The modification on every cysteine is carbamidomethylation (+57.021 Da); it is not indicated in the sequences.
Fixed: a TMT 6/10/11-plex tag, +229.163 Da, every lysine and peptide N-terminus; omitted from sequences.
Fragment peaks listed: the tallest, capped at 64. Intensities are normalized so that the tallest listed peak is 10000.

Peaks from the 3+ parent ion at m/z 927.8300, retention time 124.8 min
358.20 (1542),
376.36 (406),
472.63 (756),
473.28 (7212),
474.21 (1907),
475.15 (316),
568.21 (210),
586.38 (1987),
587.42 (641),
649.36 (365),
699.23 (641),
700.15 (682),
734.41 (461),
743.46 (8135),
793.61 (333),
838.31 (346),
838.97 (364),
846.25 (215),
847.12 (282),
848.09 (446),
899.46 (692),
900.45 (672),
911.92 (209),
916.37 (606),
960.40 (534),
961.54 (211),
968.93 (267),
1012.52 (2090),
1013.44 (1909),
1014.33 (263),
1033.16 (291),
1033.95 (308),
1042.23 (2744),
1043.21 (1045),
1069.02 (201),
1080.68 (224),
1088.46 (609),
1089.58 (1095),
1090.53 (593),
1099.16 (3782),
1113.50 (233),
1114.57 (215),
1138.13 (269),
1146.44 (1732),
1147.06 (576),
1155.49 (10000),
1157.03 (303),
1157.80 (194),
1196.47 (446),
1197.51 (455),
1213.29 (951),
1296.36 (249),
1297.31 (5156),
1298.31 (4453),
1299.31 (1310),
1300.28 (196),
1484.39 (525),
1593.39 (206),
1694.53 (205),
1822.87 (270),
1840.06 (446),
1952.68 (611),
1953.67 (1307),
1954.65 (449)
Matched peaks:
358.20,b1
376.36,y1
473.28,y2
474.21,y2 iso1
586.38,y3
587.42,y3 iso1
649.36,b4
793.61,y12++
838.31,b14-H2O++
1042.23,b17++
1089.58,b18-H2O++
1146.44,b19-H2O++ or b19-NH3++
1155.49,b19++
1196.47,b9
Possible sequences: {"QPPPDSSEETPPTTQNFIIPK": "99%"}
Formula: C119[13C]8H199N27[15N]2O40
Theoretical neutral mass: 2780.4638 Da
Precursor mass error: +1.6 ppm
Taxon: Mus musculus
Residues the ladder does not order: D5-E9, T10-F17

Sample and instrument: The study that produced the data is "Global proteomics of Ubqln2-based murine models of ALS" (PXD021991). Species in the dataset: Homo sapiens and Mus musculus. Digestion protease: trypsin. Method used for fragmentation: CID. The fragment scans are low resolution (about ±0.5 m/z).